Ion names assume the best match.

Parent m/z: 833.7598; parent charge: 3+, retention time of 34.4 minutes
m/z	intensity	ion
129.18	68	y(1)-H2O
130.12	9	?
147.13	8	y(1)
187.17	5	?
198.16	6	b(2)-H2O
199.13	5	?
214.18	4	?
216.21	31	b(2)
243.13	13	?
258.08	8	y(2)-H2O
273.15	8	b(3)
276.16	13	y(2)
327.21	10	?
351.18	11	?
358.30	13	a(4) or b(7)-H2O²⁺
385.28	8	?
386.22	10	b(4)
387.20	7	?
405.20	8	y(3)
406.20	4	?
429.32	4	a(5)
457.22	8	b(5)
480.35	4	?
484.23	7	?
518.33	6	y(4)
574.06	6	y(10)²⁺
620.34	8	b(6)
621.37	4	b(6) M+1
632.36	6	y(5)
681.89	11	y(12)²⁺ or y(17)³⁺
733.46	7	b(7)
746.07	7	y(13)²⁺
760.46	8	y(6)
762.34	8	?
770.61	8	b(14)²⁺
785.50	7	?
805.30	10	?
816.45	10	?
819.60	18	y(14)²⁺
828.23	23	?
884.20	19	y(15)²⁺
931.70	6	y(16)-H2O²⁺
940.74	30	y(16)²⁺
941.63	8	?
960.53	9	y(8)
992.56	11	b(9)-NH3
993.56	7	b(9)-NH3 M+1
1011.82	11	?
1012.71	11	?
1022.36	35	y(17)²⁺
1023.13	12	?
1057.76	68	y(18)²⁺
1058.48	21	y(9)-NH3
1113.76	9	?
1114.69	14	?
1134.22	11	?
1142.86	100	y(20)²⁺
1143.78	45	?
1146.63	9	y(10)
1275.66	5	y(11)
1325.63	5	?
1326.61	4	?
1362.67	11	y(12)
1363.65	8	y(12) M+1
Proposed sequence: SKGIAYIEFKSEADAEKNLEEK
Estimated confidence: 99%
Modified residues: none
Chemical formula: C110H175N27O39
Theoretical neutral mass: 2498.2540 Da
Precursor error: +1.4 ppm
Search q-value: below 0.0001
Protein match: Nucleolin (Ncl, P09405)
Residues: 430-451
Observed mass: 2498.258 Da

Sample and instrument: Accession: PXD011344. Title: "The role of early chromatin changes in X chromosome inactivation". The sample under study is from Mus musculus. The study examines the order of chromatin and transcription changes during X chromosome loss of activity, induced by doxycycline-driven Xist expression in female mouse embryonic stem cells. To find HDAC3 interaction partners, anti-FLAG immunoprecipitations from endogenously 3xFLAG-tagged HDAC3 cells were compared with untagged parental cells by label-free mass spectrometry, in five replicates each. The sample: strain: TX1072 female embryonic stem cell line or derived clone; material: embryonic stem cell nuclear extract; extract: anti-FLAG immunoprecipitation, on-bead digest. The proteins underwent trypsin digestion. Instrument: Orbitrap Fusion, HCD. Fragment masses are of low resolution, good to about 0.5 m/z.